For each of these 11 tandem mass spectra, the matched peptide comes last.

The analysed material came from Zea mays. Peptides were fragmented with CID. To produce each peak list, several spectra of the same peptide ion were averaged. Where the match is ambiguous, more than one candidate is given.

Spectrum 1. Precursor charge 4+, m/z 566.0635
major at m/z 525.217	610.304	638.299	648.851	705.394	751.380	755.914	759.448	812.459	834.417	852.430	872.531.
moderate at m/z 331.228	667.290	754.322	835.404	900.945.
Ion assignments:
331.228,y3
525.217,b4
610.304,a5
638.299,b5
648.851,y12^2
705.394,y13^2
751.380,b6
755.914,y14^2
759.448,y7
812.459,y15^2
834.417,b7-18
835.404,b7-17
852.430,b7
872.531,y8
900.945,b16-17^2
Interpretation: C[+57.0215]LNHLLTLAESHIESVILAK, probability 0.90

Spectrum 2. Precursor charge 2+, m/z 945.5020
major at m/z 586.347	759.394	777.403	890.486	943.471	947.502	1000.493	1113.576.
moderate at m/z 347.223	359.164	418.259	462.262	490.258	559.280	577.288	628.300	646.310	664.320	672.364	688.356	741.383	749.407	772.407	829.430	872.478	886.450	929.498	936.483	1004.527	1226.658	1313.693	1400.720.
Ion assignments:
347.223,y3
359.164,b4-18
418.259,y4
462.262,a5
490.258,b5
559.280,b6-18
577.288,b6
586.347,y6
646.310,b7-18
664.320,b7
749.407,a8
759.394,b8-18
772.407,y8
777.403,b8
829.430,y9
872.478,b9-18
886.450,y10
890.486,b9
929.498,b10-18
936.483,p-18^2
943.471,y11
947.502,b10
1000.493,y12
1004.527,b11
1113.576,y13
1226.658,y14
1313.693,y15
1400.720,y16
Interpretation: AASFLSSLLGGGGGEPAATVK, probability 0.99

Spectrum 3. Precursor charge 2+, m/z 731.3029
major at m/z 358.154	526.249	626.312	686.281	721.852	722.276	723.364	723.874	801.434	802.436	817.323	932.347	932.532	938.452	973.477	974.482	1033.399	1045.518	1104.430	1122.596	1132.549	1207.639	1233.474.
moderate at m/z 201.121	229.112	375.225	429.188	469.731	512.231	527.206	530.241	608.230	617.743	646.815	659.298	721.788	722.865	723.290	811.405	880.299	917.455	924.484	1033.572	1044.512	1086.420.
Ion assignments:
201.121,a2
229.112,b2
358.154,b3
429.188,b4
512.231,b5-18
526.249,y4
530.241,b5
608.230,y10-18^2
686.281,y5
722.276,p-18^2
817.323,y6
932.347,y7
1033.399,y8
1086.420,y9-18
1104.430,y9
1233.474,y10
Interpretation: DLEATDMC[+57.0215]STYR, probability 0.99

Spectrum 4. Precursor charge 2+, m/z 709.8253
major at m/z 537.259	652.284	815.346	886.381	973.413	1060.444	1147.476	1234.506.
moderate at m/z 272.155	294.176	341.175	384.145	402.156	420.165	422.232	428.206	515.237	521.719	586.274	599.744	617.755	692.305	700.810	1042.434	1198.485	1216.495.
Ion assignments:
272.155,b3
294.176,y2
341.175,b4-18
422.232,y3
428.206,b5-18
515.237,b6-18
521.719,y9-18^2
537.259,y4
586.274,b7-18
617.755,y11^2
652.284,y5
700.810,p-18^2
815.346,y6
886.381,y7
973.413,y8
1042.434,y9-18
1060.444,y9
1147.476,y10
1216.495,y11-18
1234.506,y11
Interpretation: AISSSSAYDDQFK, probability 0.99

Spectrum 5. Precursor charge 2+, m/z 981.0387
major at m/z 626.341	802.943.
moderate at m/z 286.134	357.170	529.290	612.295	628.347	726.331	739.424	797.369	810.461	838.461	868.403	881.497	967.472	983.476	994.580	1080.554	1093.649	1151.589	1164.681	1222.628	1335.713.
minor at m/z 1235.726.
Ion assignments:
286.134,b3
357.170,b4
529.290,y5
612.295,b7
626.341,y6
726.331,b8
739.424,y7
797.369,b9
802.943,y17^2
810.461,y8
838.461,y18^2
868.403,b10
881.497,y9
967.472,b11
994.580,y10
1080.554,b12
1093.649,y11
1151.589,b13
1164.681,y12
1222.628,b14
1235.726,y13
1335.713,b15
Interpretation: DGLAPASNAAVLAALPPPTSK, probability 0.99

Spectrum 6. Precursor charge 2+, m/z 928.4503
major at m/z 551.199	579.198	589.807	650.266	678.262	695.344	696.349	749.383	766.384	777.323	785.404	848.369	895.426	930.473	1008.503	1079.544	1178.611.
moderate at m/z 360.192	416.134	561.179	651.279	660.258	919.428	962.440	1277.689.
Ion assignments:
360.192,y3
416.134,b5
551.199,a6
561.179,b6-18
579.198,b6
589.807,y11^2
650.266,a7
651.279,a7 iso1
660.258,b7-18
678.262,b7
695.344,y6
749.383,y14^2
766.384,y7
777.323,b8
848.369,b9
895.426,y8
919.428,p-18^2
1008.503,y9
1079.544,y10
1178.611,y11
1277.689,y12
Interpretation: DGDAGYVVAIEAPTHGQR, probability 0.99

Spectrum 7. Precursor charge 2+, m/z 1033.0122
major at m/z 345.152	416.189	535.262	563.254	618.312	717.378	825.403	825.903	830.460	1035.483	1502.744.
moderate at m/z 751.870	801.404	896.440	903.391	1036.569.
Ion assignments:
345.152,b3
416.189,b4
535.262,a5
563.254,b5
618.312,y6
717.378,y7
751.870,y14^2
825.403,y15^2
825.903,y15^2 iso1
830.460,y8
896.440,y17^2
903.391,b8
1502.744,y14
Interpretation: C[+57.0215]LAAFPDQQGFLVGSIEGR, probability 0.90

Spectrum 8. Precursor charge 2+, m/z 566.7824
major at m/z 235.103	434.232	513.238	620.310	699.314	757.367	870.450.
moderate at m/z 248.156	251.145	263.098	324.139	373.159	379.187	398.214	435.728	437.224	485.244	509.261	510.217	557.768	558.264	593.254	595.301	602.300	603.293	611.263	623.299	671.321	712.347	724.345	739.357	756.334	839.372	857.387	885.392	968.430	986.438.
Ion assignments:
235.103,a2
248.156,y2
251.145,int LH
263.098,b2
324.139,int HW
373.159,int WW
379.187,y5^2
398.214,int FLH
434.232,y3
435.728,y6^2
437.224,int LHW
485.244,a4
509.261,y7^2
510.217,int HWW
513.238,b4
557.768,p-18^2
558.264,p-17^2
602.300,y4-18
611.263,int HWWT
620.310,y4
623.299,int LHWW
671.321,a5
699.314,b5
739.357,y5-18
757.367,y5
857.387,a6
870.450,y6
885.392,b6
968.430,b7-18
986.438,b7
Interpretation: DFLHWWTK, probability 0.99

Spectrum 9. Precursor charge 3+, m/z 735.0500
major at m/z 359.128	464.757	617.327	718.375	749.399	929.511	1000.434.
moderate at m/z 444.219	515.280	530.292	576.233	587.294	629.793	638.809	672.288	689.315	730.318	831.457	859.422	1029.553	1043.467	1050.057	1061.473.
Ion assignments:
464.757,y8^2
515.280,y9^2
530.292,y4
576.233,b5
617.327,y5
672.288,b6-17
689.315,b6
718.375,y6
831.457,y7
859.422,b8
1029.553,y9
1043.467,b10-18
1061.473,b10
Interpretation: AFDNQLGLDSLTPITSIQNR, probability 0.99

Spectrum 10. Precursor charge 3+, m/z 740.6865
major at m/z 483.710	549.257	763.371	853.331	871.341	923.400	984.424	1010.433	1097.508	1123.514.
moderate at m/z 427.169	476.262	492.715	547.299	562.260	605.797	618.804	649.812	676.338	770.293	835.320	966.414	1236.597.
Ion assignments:
427.169,b10-18^2
476.262,y4
483.710,b11-18^2
492.715,b11^2
547.299,y5
549.257,b12^2
562.260,y10^2
605.797,b13^2
618.804,y11^2
676.338,y6
763.371,y7
770.293,b9
853.331,b10-18
871.341,b10
923.400,y8
966.414,b11-18
984.424,b11
1010.433,y9
1097.508,b12
1123.514,y10
1236.597,y11
Interpretation: ATHGSGDGSTIIISC[+57.0215]SEATDIK, probability 0.90

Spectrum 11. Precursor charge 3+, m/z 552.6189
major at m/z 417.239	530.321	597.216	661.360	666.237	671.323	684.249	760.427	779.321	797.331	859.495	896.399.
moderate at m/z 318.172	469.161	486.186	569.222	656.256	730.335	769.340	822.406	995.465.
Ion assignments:
318.172,y3
417.239,y4
469.161,b4
530.321,y5
569.222,a5
597.216,b5
656.256,a6
661.360,y6
666.237,b6-18
684.249,b6
760.427,y7
769.340,a7
779.321,b7-18
797.331,b7
859.495,y8
896.399,b8
995.465,b9
Interpretation: DHTDQSIVVMLVGNK, probability 0.99